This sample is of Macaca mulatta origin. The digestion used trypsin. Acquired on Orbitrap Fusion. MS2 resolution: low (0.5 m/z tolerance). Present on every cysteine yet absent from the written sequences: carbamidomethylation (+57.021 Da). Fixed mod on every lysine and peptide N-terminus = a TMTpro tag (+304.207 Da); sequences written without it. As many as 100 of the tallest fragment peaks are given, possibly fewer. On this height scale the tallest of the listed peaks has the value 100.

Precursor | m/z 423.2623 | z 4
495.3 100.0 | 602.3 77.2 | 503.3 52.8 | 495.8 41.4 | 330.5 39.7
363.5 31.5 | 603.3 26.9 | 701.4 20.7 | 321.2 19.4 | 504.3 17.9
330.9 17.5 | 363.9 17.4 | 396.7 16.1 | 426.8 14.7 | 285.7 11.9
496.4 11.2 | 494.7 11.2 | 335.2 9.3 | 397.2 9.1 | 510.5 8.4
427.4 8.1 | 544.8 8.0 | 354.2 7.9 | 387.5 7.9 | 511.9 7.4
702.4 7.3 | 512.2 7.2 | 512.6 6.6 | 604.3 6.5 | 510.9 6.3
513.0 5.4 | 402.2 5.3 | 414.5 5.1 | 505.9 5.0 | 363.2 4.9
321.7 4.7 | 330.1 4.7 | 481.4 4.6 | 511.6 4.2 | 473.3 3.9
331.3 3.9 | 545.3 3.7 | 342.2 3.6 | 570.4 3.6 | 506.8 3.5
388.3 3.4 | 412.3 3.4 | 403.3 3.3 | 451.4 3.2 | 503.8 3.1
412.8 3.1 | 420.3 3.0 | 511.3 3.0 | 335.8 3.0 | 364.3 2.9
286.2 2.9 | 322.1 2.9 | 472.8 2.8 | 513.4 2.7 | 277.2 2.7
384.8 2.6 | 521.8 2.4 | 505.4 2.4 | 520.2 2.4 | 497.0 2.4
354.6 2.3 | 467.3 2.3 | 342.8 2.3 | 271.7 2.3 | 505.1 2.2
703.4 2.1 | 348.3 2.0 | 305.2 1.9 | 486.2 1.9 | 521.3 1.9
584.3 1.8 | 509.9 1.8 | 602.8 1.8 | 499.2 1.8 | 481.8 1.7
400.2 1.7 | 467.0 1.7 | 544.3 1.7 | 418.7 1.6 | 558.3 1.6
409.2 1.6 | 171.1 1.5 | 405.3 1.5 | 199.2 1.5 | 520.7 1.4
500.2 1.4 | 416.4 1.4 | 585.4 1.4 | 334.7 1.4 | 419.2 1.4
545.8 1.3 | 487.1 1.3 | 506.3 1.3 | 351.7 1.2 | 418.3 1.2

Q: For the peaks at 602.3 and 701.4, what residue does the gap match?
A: Delta = 99.1; match: valine (V) (residue mass 99.1).

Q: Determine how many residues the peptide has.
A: 9 residues.

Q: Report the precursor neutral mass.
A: The value is 1689.020 Da, the product of (m/z − 1.00728) and 4.

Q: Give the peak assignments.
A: 363.5 -> b4+++, 396.7 -> b5+++, 402.2 -> y3, 420.3 -> b1, 426.8 -> b2++, 495.3 -> b3++, 503.3 -> y4, 544.8 -> b4++, 602.3 -> y5, 701.4 -> y6, 702.4 -> y6 isotope

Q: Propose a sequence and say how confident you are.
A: DKHVVTQVR - secure

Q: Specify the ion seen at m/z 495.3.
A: At m/z 495.3 the ion is b3++, which denotes the first 3 residues (DKH), charge 2+.

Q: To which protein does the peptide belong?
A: Cathepsin O (CTSO, F6RB51), residues 116 to 124; the same sequence is also encoded elsewhere (other genes: 1).